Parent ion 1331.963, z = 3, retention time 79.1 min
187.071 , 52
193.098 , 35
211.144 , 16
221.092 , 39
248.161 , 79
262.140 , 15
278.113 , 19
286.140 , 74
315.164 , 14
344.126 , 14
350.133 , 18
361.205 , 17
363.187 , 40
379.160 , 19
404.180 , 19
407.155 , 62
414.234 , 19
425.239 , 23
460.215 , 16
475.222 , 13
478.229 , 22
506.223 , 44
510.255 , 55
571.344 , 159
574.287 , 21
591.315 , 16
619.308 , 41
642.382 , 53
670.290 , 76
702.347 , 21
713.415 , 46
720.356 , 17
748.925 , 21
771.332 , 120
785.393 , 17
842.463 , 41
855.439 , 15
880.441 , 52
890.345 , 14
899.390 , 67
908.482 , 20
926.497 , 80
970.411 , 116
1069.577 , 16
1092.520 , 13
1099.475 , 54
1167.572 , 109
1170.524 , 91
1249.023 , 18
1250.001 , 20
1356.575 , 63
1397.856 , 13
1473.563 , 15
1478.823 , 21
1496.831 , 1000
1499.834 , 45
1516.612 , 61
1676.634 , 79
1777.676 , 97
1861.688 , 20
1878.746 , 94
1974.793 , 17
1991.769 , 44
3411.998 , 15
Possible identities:
1. NPM(ox)LPPHVVLAIAKGYGEVLTTC(cam)C(cam)GEAEAQTC(cam)FDTK 75%
Precursor neutral mass: 3992.867 Da
Peak assignments: y(2) 248.161 | internal-GYG 278.113 | internal-GEV 286.140 | internal-YGE 350.133 | y(3) 363.187 | internal-GYGE 407.155 | y(4) 510.255 | y(5) 670.290 | y(6) 771.332 | y(7) 899.390 | y(8) 970.411 | y(9) 1099.475 | y(10) 1170.524 | y(22) 2+ 1249.023 | y(12) 1356.575 | y(13) 1516.612 | y(14) 1676.634 | y(15) 1777.676 | y(16)-NH3 1861.688 | y(16) 1878.746 | y(17)-NH3 1974.793

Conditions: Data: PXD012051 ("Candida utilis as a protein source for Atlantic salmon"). Origin (species): Salmo salar. The sample: material: blood plasma. For digestion, trypsin was used. Spectra from Q Exactive.